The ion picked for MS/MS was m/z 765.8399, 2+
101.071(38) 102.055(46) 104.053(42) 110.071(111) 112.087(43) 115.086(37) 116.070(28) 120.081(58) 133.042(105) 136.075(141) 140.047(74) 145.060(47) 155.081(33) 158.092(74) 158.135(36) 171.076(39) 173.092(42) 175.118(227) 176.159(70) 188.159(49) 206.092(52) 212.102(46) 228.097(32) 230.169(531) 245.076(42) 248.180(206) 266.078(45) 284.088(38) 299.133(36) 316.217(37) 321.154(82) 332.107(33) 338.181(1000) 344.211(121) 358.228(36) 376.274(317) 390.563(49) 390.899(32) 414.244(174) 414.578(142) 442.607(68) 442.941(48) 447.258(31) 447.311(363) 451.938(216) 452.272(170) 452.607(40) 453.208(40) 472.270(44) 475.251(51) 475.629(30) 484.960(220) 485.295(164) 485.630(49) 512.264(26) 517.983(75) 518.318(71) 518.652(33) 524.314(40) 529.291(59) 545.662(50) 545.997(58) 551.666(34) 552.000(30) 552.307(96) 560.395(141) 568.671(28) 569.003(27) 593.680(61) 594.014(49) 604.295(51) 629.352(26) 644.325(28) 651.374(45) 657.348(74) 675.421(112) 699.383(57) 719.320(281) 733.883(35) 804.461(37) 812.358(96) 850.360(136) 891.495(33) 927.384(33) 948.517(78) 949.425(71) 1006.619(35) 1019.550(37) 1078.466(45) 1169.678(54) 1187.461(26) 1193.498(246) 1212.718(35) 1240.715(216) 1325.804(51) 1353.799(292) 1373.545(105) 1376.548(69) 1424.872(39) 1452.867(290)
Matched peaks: 175.118 is y1 +R, 338.181 is y2 +Y, 453.208 is y3 +D, 812.358 is y6 +MVE, 927.384 is y7 +D, 1187.461 is y9 +MQ(+0.98), 344.211 is b1 +(+229.16)-N, 475.251 is b2 +M, 604.295 is b3 +Q(+0.98), 719.320 is b4 +D, 850.360 is b5 +M, 949.425 is b6 +V, 1078.466 is b7 +E, 1193.498 is b8 +D, 158.092 is y1-NH3, 321.154 is y2-NH3, 316.217 is a1, 447.258 is a2, 102.055 is E immonium, 104.053 is M immonium, 112.087 is R-NH3 immonium, 136.075 is Y immonium, 230.169 is cleaved tag
Possible sequences:
* (+229.16)-NMQ(+0.98)DMVEDYR: firm, 99%
Mods: a TMT 6/10/11-plex tag on the N-terminus and deamidation on Q3
Molecular formula: C60[13C]4H100N15[15N]O23S2
Error: -2.7 ppm
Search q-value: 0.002
From protein: Keratin, type II cytoskeletal 1 (KRT1, P04264)
Taxon: Homo sapiens

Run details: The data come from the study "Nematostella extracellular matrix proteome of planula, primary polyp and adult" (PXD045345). Sample from Nematostella vectensis. The sample: material: decellularized mesoglea (extracellular matrix). Digestion protease: trypsin. Instrument: Q Exactive.